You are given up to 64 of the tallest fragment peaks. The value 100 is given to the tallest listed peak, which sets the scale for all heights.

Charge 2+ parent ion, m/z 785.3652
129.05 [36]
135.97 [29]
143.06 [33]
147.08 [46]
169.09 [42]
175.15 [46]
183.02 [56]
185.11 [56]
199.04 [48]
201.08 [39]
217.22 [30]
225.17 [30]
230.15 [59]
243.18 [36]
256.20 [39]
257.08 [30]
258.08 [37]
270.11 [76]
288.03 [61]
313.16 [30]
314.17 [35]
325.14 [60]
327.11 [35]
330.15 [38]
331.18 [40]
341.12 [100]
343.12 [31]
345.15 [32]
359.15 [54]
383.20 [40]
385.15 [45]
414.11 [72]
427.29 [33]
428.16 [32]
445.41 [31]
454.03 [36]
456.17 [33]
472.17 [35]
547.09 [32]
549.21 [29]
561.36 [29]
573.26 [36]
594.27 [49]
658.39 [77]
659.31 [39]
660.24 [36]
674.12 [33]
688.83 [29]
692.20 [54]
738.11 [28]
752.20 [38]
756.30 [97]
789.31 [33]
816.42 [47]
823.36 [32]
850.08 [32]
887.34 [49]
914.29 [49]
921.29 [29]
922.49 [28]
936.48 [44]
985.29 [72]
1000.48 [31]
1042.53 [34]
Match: ESAALLASAPM[Oxidation]S[Phospho]PTK (98%)
Modified residues: oxidation on M11 and phosphorylation on S12; Precursor error: +0.1 ppm; Bonds covered: 9 of 14; Order taken from the database: E1-S2, S8-A9, P10-S12, P13-T14
Explained peaks: 147.08 (y1); 345.15 (y3); 756.30 (y6); 914.29 (y8); 985.29 (y9); 217.22 (b2); 288.03 (b3); 359.15 (b4); 472.17 (b5); 129.05 (y1-H2O); 561.36 (y5-H3PO4); 738.11 (y6-H2O); 816.42 (y8-H3PO4); 887.34 (y9-H3PO4); 1000.48 (y10-H3PO4); 199.04 (b2-H2O); 270.11 (b3-H2O); 341.12 (b4-H2O); 414.11 (y7++ or y4-H3PO4)

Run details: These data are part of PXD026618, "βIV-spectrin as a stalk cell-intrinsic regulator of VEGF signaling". The sample material stems from Mus musculus. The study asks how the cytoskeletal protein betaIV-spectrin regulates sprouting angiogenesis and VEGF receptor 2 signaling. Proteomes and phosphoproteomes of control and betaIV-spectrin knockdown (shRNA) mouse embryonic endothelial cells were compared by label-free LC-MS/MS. Recorded for this sample: material: endothelial cells; extract: phosphopeptide enrichment, Fe-NTA. Instrument of acquisition: Orbitrap Fusion Lumos. Fragment m/z values are accurate only to about 0.5.